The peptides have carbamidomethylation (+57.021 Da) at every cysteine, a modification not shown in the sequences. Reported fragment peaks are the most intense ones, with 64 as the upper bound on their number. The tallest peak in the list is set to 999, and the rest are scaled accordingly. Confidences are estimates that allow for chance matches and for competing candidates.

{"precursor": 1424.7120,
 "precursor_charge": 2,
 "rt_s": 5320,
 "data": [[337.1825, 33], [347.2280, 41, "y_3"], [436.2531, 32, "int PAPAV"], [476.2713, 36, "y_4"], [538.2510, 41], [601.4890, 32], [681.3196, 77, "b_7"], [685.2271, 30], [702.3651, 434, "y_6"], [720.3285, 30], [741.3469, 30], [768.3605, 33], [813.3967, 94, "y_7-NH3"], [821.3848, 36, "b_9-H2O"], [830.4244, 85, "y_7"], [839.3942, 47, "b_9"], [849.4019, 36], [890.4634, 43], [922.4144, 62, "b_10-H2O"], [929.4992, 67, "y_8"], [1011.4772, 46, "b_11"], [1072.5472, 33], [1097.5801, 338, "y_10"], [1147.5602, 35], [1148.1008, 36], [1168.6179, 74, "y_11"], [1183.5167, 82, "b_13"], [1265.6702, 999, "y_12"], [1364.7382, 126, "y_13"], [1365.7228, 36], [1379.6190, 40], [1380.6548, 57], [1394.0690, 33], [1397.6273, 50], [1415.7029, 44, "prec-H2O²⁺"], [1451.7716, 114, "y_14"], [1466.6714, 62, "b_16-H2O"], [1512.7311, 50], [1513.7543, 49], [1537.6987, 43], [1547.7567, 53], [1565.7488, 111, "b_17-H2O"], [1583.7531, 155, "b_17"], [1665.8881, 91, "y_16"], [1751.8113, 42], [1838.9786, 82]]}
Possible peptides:
1. (-17.03)-QKGDTPASATAGDTLSVPAPAVQPEESLK | 99%
Calculated monoisotopic mass: 2847.4138 Da | Precursor error: -1.5 ppm | Bond coverage: 14 of 28 | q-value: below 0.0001 | Species: Homo sapiens | Measured neutral mass: 2847.409 Da | Residues whose order the peaks leave open: Q1-A7, S8-A9, T10-A11, G12-D13, T14-L15, P20-A21, P24-E25, S27-K29

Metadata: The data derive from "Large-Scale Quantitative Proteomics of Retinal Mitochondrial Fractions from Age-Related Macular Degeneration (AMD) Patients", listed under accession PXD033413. The sample analysed here came from Homo sapiens. Recorded for this sample: material: retinal pigment epithelium, organelle-enriched fraction; clinical group: no AMD (Minnesota Grading System stage 1). The protein sample was treated with trypsin for digestion. The instrument in this experiment was Orbitrap Fusion Lumos.